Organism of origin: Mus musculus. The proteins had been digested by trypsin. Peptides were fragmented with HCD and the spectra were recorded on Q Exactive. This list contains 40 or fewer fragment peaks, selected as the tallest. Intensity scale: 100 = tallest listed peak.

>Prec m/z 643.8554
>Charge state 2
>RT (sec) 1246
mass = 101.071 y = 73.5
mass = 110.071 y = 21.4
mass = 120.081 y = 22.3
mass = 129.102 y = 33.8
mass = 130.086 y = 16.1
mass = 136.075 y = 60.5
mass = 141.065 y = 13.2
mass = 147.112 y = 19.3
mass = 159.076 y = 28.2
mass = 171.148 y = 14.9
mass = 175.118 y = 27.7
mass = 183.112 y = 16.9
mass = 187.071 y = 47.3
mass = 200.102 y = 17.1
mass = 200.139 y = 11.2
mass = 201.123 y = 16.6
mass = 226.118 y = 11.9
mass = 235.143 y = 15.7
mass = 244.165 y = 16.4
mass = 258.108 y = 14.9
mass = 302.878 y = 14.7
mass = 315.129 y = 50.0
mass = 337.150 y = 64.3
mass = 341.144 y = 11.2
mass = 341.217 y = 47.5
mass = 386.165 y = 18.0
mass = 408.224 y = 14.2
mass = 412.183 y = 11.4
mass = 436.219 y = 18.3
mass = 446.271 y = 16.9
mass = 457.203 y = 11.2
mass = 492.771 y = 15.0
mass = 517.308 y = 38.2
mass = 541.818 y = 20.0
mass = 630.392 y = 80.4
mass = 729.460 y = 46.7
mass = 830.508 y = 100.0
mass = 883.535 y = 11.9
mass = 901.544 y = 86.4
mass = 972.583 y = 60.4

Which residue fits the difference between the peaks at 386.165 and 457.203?
The difference is 71.038, which corresponds to alanine (A), residue mass 71.037.

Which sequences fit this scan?
GEQAATVLATVAR
Probability correct: 0.99

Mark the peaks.
830.508 y8, 901.544 y9, 630.392 y6, 101.071 Q immonium, 972.583 y10, 315.129 b3, 187.071 b2, 729.460 y7, 517.308 y5, 159.076 a2, 175.118 y1, 541.818 y11-18^2+, 386.165 b4, 200.102 internal-QA, 183.112 internal-TV-18, 446.271 y4, 201.123 internal-TV, 258.108 internal-EQ, 883.535 y9-18, 457.203 b5

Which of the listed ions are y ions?
y1, y4, y5, y6, y7, y8, y9 and y10.

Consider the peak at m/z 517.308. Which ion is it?
The peak at m/z 517.308 is y5: the last 5 residues (ATVAR), charge 1+.

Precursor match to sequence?
-2.1 ppm, based on a calculated m/z of 643.8568.

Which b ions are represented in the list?
b2, b3, b4 and b5.